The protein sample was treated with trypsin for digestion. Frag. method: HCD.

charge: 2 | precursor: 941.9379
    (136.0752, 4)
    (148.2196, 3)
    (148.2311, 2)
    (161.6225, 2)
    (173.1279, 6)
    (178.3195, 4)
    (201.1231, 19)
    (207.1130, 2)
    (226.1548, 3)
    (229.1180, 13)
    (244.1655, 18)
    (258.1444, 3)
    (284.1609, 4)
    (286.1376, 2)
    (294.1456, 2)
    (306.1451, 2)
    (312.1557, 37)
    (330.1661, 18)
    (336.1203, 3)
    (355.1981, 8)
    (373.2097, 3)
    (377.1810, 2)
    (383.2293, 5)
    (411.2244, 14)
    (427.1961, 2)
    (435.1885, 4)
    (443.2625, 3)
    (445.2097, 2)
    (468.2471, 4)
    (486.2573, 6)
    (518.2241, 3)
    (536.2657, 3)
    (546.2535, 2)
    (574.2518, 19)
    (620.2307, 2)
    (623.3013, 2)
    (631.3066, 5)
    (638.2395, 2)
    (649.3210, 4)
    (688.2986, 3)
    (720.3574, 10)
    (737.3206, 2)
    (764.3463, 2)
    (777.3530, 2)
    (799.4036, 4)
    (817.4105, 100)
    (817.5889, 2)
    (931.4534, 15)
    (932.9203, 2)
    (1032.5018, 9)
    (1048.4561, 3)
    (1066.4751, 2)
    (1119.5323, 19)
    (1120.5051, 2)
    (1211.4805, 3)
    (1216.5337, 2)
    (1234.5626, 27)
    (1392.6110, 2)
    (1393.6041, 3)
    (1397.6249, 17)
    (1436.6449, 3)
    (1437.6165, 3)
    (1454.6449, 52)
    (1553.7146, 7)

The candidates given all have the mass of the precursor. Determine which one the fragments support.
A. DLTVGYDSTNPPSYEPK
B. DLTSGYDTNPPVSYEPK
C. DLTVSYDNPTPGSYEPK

Choice A, DLTVGYDSTNPPSYEPK. Ion matches (b and y): 19 for A, 8 for B and 9 for C.

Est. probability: 0.99
Fragment matches:
136.0752	Y immonium
201.1231	a2
226.1548	y2-H2O
229.1180	b2
244.1655	y2
258.1444	internal TVG
312.1557	b3-H2O
330.1661	b3
336.1203	internal GYD
355.1981	y3-H2O
373.2097	y3
411.2244	b4-H2O
435.1885	internal VGYD
445.2097	internal PPSY
468.2471	b5-H2O
486.2573	b5
574.2518	internal PPSYE
623.3013	y5
631.3066	b6-H2O
649.3210	b6
720.3574	y6
764.3463	b7
777.3530	y14^2+
799.4036	y7-H2O
817.4105	y7
931.4534	y8
1032.5018	y9
1048.4561	b10-H2O
1066.4751	b10
1119.5323	y10
1234.5626	y11
1397.6249	y12
1436.6449	y13-H2O
1437.6165	y13-NH3
1454.6449	y13
1553.7146	y14